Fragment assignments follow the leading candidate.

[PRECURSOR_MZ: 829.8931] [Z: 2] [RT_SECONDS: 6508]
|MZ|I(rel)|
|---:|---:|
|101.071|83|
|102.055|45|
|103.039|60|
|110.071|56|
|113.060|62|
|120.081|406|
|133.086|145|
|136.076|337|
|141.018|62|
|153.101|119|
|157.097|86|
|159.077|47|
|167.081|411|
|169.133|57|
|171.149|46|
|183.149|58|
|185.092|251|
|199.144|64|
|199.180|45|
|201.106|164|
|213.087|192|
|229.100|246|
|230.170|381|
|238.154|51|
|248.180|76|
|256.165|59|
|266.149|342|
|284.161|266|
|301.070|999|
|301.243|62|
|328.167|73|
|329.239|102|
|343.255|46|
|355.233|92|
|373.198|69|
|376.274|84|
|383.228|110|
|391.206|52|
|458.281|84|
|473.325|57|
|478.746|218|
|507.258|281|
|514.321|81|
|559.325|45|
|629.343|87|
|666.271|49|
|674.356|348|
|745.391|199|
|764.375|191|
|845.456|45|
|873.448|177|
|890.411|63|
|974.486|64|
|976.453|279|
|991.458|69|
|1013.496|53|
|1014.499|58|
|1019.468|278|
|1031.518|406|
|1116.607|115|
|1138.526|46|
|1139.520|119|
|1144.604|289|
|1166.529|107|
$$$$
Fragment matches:
102.055	E immonium
120.081	F immonium
230.170	whole tag
301.243	a1
329.239	b1
629.343	b4
890.411	b6
1019.468	b7
1166.529	b8
Interpretation: [TMT6plex]-VNGEC[Carbamidomethyl]TEFPMVF
Probability: 50%

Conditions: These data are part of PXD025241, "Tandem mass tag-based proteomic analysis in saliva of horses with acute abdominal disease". The sample comes from Equus caballus. Experimental condition: material: saliva; mixed conditions: acute abdominal disease and healthy horses with pooled internal standard. Proteins were cut into peptides with trypsin. Measured on Q Exactive Plus.